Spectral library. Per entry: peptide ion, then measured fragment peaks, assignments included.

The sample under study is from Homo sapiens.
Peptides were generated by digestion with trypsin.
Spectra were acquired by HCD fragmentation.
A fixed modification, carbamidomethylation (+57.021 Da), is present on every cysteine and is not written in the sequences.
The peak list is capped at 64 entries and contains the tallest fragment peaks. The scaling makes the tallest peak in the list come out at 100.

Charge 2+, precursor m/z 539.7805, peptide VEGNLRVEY
BEGIN PEAKS
108.829: 1
127.087: 1
129.103: 4
136.076: 11 imm Y
165.055: 4
173.489: 2
173.508: 1
175.119: 2
182.082: 10 y1
183.113: 3
201.124: 52 a2
229.119: 30 b2
237.124: 20
247.109: 2
249.161: 1
265.119: 3
283.105: 2
286.140: 2 b3
293.114: 6 y2-H2O
319.765: 1
379.209: 3
398.692: 4
400.184: 1 b4
441.258: 2 internal GNLR
502.589: 1
523.299: 1
531.285: 1
542.277: 2
552.290: 2
566.296: 8 y4
599.292: 2
603.346: 2
629.306: 2
641.377: 2 a6
651.362: 2 b6-H2O
652.349: 3 b6-NH3
669.370: 11 b6
671.851: 4
679.379: 7 y5
686.328: 14
687.342: 5
734.386: 2
740.443: 2 a7
753.383: 4
768.441: 2 b7
780.399: 2
793.424: 7 y6
796.377: 1
797.363: 4
798.399: 5
814.387: 15
818.438: 1
832.437: 2 y7-H2O
833.423: 3 y7-NH3
835.465: 2
850.445: 100 y7
869.485: 2 a8
871.440: 1
880.464: 1
897.482: 8 b8
961.477: 6 y8-H2O
979.486: 40 y8
990.465: 1
1086.550: 1
END PEAKS
Reliability: confident, 99%

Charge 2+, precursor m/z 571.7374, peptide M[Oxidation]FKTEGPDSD
BEGIN PEAKS
110.072: 12
120.081: 9 imm F
129.102: 100
130.087: 9
134.045: 27 y1
136.076: 18
147.113: 23
173.495: 60
203.067: 13 y2-H2O
203.118: 9
213.087: 20
221.077: 68 y2
255.016: 9
267.117: 41 a2
270.109: 14 internal GPD
292.168: 10
295.111: 17 b2
319.554: 9
319.596: 14
415.145: 9 y4-H2O
423.204: 9 b3
429.705: 39
433.158: 15 y4
461.707: 16 b8^2
472.170: 15 y5-H2O
473.226: 14
489.752: 25
490.180: 25 y5
496.713: 9 b9-NH3^2
500.205: 11
505.220: 17 b9^2
524.253: 11 b4
528.289: 13
530.737: 29
531.597: 9
539.739: 46 prec-CH4SO^2
544.637: 9
550.954: 16
556.623: 25
556.957: 10
559.290: 9
562.742: 12 prec-H2O^2
565.632: 11
628.302: 18
634.297: 11
635.298: 14 b5-H2O
636.309: 15
653.298: 16 b5
683.339: 10
710.320: 35 b6
714.350: 9
715.336: 13
749.339: 12
750.334: 16
751.329: 27
830.345: 13 y8-H2O
848.375: 53 y8
849.395: 52
850.398: 70
859.395: 9
887.639: 12
922.404: 42 b8
995.437: 13 y9
1006.434: 11
END PEAKS
Reliability: confident, 99%